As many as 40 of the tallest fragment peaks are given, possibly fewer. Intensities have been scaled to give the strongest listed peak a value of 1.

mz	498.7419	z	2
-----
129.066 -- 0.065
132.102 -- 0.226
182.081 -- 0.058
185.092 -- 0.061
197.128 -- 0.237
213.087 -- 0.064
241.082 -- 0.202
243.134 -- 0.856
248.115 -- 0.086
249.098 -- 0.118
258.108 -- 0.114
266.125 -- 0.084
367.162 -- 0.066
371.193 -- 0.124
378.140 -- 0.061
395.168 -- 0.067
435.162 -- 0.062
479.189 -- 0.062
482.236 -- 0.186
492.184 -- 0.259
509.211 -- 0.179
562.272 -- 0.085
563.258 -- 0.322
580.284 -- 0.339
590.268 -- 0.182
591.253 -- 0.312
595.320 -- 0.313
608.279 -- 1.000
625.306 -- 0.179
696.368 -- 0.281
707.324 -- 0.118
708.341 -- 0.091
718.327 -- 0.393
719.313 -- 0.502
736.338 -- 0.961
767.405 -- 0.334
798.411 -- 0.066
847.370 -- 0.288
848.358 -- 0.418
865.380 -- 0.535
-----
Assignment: QHEGGVQEL (confident, 99%)
Formula: C41H65N13O16
Calculated monoisotopic mass: 995.4672 Da
Precursor mass error: +2.0 ppm
Intensity explained: 73%
Species: Homo sapiens
Measured neutral mass: 995.469 Da
Peak identities: y(1) at 132.102, b(2) at 266.125, b(3) at 395.168, b(5) at 509.211, b(6) at 608.279, b(7) at 736.338, b(8) at 865.380, y(2)-H2O at 243.134, y(3)-H2O at 371.193, b(2)-H2O at 248.115, b(2)-NH3 at 249.098, b(3)-NH3 at 378.140, b(4)-NH3 at 435.162, b(5)-NH3 at 492.184, b(6)-H2O at 590.268, b(6)-NH3 at 591.253, b(7)-H2O at 718.327, b(7)-NH3 at 719.313, b(8)-H2O at 847.370, b(8)-NH3 at 848.358, a(6) at 580.284, a(7) at 708.341, int(QE) at 258.108

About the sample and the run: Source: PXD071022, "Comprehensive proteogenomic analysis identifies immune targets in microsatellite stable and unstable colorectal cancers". Taxonomy: Homo sapiens. Sample details: material: primary tumor tissue (colon); clinical group: colorectal adenocarcinoma; extract: HLA class I peptides (W6/32 immunoprecipitation). The peptides were measured without protease digestion. Instrument used: Orbitrap Ascend.